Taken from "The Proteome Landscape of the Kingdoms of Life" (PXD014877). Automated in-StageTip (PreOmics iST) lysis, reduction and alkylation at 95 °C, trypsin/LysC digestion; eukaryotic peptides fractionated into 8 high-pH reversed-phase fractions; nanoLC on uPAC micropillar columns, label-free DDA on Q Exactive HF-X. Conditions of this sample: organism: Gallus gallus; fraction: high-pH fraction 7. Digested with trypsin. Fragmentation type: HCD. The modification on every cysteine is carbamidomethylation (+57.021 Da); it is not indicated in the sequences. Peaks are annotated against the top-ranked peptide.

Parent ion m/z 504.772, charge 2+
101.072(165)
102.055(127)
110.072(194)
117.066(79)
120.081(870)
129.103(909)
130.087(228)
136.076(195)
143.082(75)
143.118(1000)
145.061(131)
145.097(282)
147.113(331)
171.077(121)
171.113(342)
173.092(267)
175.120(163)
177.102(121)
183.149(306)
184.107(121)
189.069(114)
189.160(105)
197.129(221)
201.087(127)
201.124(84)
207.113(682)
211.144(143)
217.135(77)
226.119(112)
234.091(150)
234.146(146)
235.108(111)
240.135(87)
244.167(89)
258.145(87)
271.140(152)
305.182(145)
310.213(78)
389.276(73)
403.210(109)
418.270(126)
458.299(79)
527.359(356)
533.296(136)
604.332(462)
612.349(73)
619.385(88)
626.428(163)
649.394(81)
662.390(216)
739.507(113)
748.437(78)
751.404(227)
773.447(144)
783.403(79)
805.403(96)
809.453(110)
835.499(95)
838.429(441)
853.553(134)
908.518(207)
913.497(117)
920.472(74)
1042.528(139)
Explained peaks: 147.113 y1; 234.146 y2; 305.182 y3; 418.270 y4; 533.296 y5; 604.332 y6; 751.404 y7; 838.429 y8; 171.113 b2; 258.145 b3; 129.103 y1-H2O; 130.087 y1-NH3; 240.135 b3-H2O; 143.118 a2; 120.081 F immonium
Proposed peptide: GLSFADLASK
Estimated confidence: confident
Modifications: none | Formula: C45H73N11O15 | Share of listed intensity explained: 43% | Source protein: E3 SUMO-protein ligase RanBP2 (LOC776067, A0A8V0YKW9) | Position in protein: 2682-2691 | Species: Gallus gallus | Observed mass: 1007.529 Da | Peptide ends: one end was not made by the enzyme | Residues whose order the peaks leave open: G1-L2